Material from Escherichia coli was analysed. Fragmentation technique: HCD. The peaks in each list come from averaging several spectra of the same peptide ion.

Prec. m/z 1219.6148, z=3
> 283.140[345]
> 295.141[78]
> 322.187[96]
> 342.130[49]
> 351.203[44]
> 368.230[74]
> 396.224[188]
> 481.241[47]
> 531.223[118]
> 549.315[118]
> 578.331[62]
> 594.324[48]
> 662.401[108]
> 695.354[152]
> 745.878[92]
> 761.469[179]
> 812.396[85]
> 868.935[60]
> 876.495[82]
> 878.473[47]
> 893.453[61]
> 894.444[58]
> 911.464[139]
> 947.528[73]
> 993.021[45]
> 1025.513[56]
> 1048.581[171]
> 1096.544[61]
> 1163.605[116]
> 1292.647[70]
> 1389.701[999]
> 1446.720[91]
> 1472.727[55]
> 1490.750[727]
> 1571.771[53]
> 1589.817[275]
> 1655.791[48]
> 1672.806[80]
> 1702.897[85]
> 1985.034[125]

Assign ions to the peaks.
322.187 -> y2; 549.315 -> y4; 662.401 -> y5; 761.469 -> y6; 876.495 -> y7; 947.528 -> y8; 1048.581 -> y9; 1163.605 -> y10; 1292.647 -> y11; 1389.701 -> y12; 695.354 -> y12++; 1490.750 -> y13; 745.878 -> y13++; 1589.817 -> y14; 1702.897 -> y15; 1985.034 -> y18; 993.021 -> y18++; 531.223 -> b5; 812.396 -> b8; 911.464 -> b9; 1025.513 -> b10; 1096.544 -> b11; 1672.806 -> b17; 878.473 -> y16-H2O++; 893.453 -> b9-H2O; 894.444 -> b9-NH3; 1655.791 -> b17-NH3; 283.140 -> int PNA; 342.130 -> int PED; 396.224 -> int PNAL; 481.241 -> int PNTPA; 594.324 -> int PNTPAL

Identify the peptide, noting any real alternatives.
AM[+15.9949]PNTPALVNAGMTSVTPNALVTPEDTADVLNIFR - 0.99

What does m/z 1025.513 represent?
m/z 1025.513: b10, the first 10 residues (AMPNTPALVN), charge 1+.

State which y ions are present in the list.
y2, y4, y5, y6, y7, y8, y9, y10, y11, y12, y13, y14, y15 and y18.

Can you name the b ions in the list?
b5, b8, b9, b10, b11 and b17.